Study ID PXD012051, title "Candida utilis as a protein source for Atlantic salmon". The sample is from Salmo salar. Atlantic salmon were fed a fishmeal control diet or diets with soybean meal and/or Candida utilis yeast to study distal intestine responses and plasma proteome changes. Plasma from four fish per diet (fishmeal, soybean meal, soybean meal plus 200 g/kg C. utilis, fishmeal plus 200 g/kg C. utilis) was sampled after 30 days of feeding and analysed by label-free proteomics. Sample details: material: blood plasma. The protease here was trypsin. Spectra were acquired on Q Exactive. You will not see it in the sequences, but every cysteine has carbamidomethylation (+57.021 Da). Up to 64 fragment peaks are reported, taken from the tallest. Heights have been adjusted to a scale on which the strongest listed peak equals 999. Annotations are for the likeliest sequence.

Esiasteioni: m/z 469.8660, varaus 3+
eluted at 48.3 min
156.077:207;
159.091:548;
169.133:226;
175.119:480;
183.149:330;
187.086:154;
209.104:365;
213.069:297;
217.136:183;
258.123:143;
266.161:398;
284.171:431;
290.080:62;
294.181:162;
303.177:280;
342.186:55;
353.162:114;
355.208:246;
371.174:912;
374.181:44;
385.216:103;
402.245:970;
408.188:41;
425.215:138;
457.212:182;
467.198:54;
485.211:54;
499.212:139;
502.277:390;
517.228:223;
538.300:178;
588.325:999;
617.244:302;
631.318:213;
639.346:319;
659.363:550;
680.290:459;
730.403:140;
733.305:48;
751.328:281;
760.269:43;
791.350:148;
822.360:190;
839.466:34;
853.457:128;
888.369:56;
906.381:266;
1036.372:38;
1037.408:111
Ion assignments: 266.161 y2-H2O | 284.171 y2 | 342.186 int(PLM) | 353.162 b3-H2O | 355.208 y3 | 371.174 b3 | 457.212 int(PLMD) | 485.211 int(EFAH) | 502.277 y4 | 617.244 b5 | 631.318 y5 | 791.350 y6 | 888.369 y7-H2O | 906.381 y7 | 1037.408 y8
Suggested sequence: CPLMDCEFAHK 99%
Monoisotopic mass: 1406.5781 Da
Mass error: -1.4 ppm
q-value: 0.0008
Protein match: Fetuin B (fetub, A0A1S3KK24)
Taxon: Salmo salar